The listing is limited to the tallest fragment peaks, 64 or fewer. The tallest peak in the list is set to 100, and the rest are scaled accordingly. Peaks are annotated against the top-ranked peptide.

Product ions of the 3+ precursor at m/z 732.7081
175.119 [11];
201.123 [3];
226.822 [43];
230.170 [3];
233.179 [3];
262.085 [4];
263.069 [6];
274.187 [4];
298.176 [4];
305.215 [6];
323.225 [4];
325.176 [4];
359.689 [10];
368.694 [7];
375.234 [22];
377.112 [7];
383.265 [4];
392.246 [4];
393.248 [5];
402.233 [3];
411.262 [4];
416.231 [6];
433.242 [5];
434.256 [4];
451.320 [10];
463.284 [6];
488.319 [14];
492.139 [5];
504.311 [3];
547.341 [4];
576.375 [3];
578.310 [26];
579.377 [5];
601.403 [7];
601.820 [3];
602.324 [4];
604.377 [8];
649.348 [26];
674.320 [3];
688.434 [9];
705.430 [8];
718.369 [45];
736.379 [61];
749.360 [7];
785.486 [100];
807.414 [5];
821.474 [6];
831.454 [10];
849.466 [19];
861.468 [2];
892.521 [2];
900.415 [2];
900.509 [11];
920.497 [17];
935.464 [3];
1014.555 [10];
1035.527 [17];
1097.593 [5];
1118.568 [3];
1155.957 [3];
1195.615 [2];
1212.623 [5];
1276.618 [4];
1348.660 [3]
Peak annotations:
m/z 785.486: y7
m/z 736.379: b5
m/z 718.369: b5-18
m/z 578.310: b3
m/z 649.348: b4
m/z 375.234: y3
m/z 849.466: b6
m/z 1035.527: b8
m/z 920.497: b7
m/z 488.319: y4
m/z 900.509: y8
m/z 175.119: y1
m/z 831.454: b6-18
m/z 1014.555: y9
m/z 688.434: y6
m/z 377.112: internal DM[+15.9949]N
m/z 601.403: y5
m/z 463.284: b2
m/z 305.215: intact tag
m/z 263.069: internal DM[+15.9949]
m/z 1212.623: y11-64
m/z 393.248: y7^2
m/z 492.139: internal DM[+15.9949]ND
m/z 1097.593: y10-64
m/z 1276.618: y11
m/z 411.262: internal PSLI
m/z 392.246: b1
m/z 298.176: internal PSL
m/z 274.187: y2
m/z 262.085: internal M[+15.9949]N
m/z 1118.568: b9-64
m/z 201.123: internal SL
Peptide call: [+304.2071]-SADASLADM[+15.9949]NDPSLITVR, 99%
Mods: a TMTpro tag on the N-terminus and oxidation on M9 | Molecular formula: C85[13C]7H155N23[15N]2O34S | Precursor mass error: -1.8 ppm | Explained intensity: 73% | Bonds covered: 17 of 17 | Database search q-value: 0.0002

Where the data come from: Digestion enzyme: trypsin. The instrument in this experiment was Orbitrap Fusion Lumos.